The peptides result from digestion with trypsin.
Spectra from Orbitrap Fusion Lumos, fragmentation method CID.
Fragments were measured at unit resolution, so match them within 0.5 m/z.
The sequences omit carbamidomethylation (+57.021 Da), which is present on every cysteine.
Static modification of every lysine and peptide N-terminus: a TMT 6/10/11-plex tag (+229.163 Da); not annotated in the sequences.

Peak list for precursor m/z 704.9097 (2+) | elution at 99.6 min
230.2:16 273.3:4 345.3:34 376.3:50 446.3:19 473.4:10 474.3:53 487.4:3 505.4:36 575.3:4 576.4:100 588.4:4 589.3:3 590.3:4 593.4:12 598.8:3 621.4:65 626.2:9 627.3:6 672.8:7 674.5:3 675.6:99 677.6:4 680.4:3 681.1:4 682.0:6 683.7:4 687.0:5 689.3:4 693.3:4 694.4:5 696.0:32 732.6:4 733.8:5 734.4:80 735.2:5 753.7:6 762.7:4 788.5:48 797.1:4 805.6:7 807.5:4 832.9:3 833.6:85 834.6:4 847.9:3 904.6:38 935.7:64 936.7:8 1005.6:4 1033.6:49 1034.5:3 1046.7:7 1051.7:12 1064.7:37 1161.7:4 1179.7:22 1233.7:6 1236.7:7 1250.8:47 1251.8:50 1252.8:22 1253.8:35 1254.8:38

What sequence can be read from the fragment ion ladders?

The uncharged mass of the precursor at m/z 704.9097 (2+) is 1407.805 Da.

We read the y series from the C-terminus, starting from water plus a proton (19.018):
y1 376.3: +357.3 = K(+229.16)
y2 505.4: +129.1 = E
y3 576.4: +71.0 = A
y4 675.6: +99.2 = V
y5 788.5: +112.9 = L/I
y6 935.7: +147.2 = F
y7 1064.7: +129.0 = E
Spacing between the final y ion and MH+: 344.1 = D with the terminal +229.16

Take a proton (1.007) as the start and read the b series from the N-terminus:
b1 345.3: +344.3 = D with the terminal +229.16
b2 474.3: +129.0 = E
b3 621.4: +147.1 = F
b4 734.4: +113.0 = L/I
b5 833.6: +99.2 = V
b6 904.6: +71.0 = A
b7 1033.6: +129.0 = E
From the last b ion to the whole peptide (MH+, less water): 357.2 = K(+229.16)

Match = DEFLVAEK, mass (calc.) = 1407.802 Da. Note that the steps do not separate L from I.

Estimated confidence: 99%
Peak annotations: 376.3 (y1) | 505.4 (y2) | 576.4 (y3) | 675.6 (y4) | 788.5 (y5) | 935.7 (y6) | 1064.7 (y7) | 345.3 (b1) | 474.3 (b2) | 621.4 (b3) | 734.4 (b4) | 833.6 (b5) | 904.6 (b6) | 1033.6 (b7) | 487.4 (y2-H2O) | 1046.7 (y7-H2O) | 446.3 (a2) | 593.4 (a3) | 805.6 (a5) | 1005.6 (a7) | 696.0 (p-H2O++) | 735.2 (b4 M+1) | 834.6 (b5 M+1) | 936.7 (y6 M+1) | 1034.5 (b7 M+1)